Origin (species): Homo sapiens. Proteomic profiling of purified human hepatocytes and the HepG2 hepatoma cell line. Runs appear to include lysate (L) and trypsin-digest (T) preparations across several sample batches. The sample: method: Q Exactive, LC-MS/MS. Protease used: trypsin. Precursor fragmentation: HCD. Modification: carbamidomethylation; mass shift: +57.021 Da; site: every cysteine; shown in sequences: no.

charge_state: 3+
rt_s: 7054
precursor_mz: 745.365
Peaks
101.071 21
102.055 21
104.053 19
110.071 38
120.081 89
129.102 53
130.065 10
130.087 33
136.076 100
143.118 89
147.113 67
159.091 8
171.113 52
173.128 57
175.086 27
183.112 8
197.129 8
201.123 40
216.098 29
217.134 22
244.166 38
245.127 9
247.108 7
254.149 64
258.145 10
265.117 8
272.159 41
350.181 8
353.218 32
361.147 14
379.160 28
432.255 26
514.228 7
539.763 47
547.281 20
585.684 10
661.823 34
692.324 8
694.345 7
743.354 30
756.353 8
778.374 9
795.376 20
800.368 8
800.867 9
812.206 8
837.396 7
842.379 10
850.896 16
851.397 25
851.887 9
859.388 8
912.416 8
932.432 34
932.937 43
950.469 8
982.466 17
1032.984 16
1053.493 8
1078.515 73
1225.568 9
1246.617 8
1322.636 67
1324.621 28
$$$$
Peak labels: {"y1": 147.113, "y3": 432.255, "y4": 547.281, "y5": 694.345, "y9": 1078.515, "y9^2": 539.763, "y10": 1225.568, "y11": 1322.636, "y11^2": 661.823, "y12^2": 743.354, "y13^2": 800.368, "y14^2": 850.896, "y15^2": 932.432, "b2": 171.113, "b3": 272.159, "y1-18": 129.102, "y1-17": 130.087, "y2-18": 258.145, "y6-17": 778.374, "y14-17^2": 842.379, "b3-18": 254.149, "b4-18": 353.218, "a2": 143.118, "a3": 244.166, "internal VT-28": 173.128, "internal VT-18": 183.112, "internal VT": 201.123, "internal TN": 216.098, "internal PF-28": 217.134, "internal PF": 245.127, "internal YT-18": 247.108, "internal YT": 265.117, "internal YTN": 379.160, "immonium E": 102.055, "immonium F": 120.081, "immonium Y": 136.076, "y13^2 iso1": 800.867, "y14^2 iso1": 851.397, "y15^2 iso1": 932.937}
Candidates: {"AVTVYTNYPFPGETFN(deam)REK": "firm"}
Modifications: deamidation on N16
Molecular formula: C103H148N24O32
Bonds covered: 13 of 18
Source protein: Glycogen debranching enzyme (AGL, P35573)
Protein positions: 43-61
Stretches of unproven order: A1-V2, P11-T14, R17-E18